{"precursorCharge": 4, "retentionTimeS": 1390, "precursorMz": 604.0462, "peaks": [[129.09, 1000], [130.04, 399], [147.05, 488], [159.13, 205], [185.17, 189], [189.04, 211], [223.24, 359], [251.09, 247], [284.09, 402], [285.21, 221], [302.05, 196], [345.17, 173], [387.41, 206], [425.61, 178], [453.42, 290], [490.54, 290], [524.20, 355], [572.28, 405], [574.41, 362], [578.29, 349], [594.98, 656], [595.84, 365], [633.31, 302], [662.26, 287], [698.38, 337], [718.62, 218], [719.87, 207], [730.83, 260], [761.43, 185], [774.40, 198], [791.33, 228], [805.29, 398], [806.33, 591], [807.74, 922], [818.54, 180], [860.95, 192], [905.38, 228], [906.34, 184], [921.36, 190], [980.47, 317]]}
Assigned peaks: 129.09 is y1-H2O, 147.05 is y1, 159.13 is imm(W), 223.24 is a2, 251.09 is b2, 345.17 is y3-NH3, 524.20 is b5, 633.31 is b11^2, 662.26 is y6, 774.40 is y7-NH3, 791.33 is y7, 905.38 is b16^2
Peptide candidates:
#1 HLSGEVAKEWQEVEEGDKSQK | fairly confident
PTMs: none
Formula: C103H161N29O38
Mass error: -0.0 ppm
Intensity explained: 31%
Bond coverage: 7 of 20
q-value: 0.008

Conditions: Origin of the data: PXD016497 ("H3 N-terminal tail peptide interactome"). The sample was obtained from Xenopus laevis. Sample details: material: egg extract; extract: biotinylated H3.3 N-terminal tail peptide pull-down, streptavidin beads. Digestion of the proteins employed trypsin. The mass spectrometer used was Orbitrap Fusion, with HCD as the fragmentation method. Fragment tolerance: 0.5 m/z.